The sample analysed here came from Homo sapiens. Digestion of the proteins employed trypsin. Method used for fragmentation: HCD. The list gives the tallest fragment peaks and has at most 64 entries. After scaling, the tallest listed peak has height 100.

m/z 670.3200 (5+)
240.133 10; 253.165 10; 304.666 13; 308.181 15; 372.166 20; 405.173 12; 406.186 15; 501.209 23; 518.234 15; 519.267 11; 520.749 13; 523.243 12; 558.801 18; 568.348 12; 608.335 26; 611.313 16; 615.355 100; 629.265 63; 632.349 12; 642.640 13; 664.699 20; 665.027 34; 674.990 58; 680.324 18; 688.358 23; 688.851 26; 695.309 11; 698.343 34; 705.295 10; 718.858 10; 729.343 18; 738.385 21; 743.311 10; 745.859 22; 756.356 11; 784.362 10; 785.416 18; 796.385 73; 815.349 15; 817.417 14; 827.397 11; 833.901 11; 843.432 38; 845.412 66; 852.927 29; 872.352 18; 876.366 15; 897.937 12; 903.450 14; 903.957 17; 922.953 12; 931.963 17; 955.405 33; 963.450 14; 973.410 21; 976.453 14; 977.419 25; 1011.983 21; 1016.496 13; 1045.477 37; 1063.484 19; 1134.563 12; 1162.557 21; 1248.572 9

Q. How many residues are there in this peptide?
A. 27 amino acid residues.

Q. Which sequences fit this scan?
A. {"LRPEDSFMSVYPMQTEHHQTPLDYNRR": "very high"}

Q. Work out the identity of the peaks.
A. 845.412 b7, 674.990 y16^3+, 1045.477 b9-H2O, 698.343 b6, 1162.557 b10, 1011.983 y16^2+, 1063.484 b9, 680.324 b6-H2O, 611.313 b5, 817.417 a7, 976.453 b8, 963.450 y15^2+, 304.666 y4^2+, 642.640 y15^3+, 1134.563 a10, 897.937 y14^2+, 523.243 b9-H2O^2+, 833.901 y13^2+, 827.397 b7-H2O, 718.858 y11^2+, 253.165 b2-NH3, 240.133 b4-NH3^2+

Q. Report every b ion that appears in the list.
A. b5, b6, b7, b8, b9 and b10.

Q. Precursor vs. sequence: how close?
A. Calculation gives m/z 670.3195, hence an error of +0.7 ppm.

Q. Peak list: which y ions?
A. y4, y11, y13, y14, y15 and y16.